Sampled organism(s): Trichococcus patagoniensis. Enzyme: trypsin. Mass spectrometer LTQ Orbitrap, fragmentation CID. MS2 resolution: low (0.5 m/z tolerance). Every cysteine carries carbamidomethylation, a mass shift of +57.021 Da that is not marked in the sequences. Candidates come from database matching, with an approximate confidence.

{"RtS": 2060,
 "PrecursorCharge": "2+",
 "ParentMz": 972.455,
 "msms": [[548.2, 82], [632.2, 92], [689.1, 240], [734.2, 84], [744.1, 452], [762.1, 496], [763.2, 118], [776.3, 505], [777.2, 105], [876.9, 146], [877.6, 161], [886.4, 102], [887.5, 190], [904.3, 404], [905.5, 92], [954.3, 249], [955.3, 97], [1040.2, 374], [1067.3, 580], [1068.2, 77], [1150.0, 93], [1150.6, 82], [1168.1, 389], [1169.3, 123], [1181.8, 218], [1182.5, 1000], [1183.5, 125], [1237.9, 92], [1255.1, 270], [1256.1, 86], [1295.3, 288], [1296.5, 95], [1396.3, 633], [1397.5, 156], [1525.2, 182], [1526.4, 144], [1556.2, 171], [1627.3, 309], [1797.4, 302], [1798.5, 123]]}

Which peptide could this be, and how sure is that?
1. GFDVETLDYQSGDEAGIK [very strong, 99%]

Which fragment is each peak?
y11+ (1182.5) | y13+ (1396.3) | y10+ (1067.3) | y8+ (776.3) | b7+ (762.1) | b7-H2O+ (744.1) | y9+ (904.3) | b10+ (1168.1) | b9+ (1040.2) | b15+ (1627.3) | b17+ (1797.4) | y12+ (1295.3) | b11+ (1255.1) | y7+ (689.1) | y14+ (1525.2) | b14+ (1556.2) | y13+ M+1 (1397.5) | y14+ M+1 (1526.4) | y11+ M+1 (1183.5) | b17+ M+1 (1798.5) | b10+ M+1 (1169.3) | b7+ M+1 (763.2) | y8+ M+1 (777.2) | y12+ M+1 (1296.5) | y6+ (632.2) | y9+ M+1 (905.5) | b11+ M+1 (1256.1) | a7+ (734.2) | b5+ (548.2) | y10+ M+1 (1068.2)

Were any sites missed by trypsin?
There are none.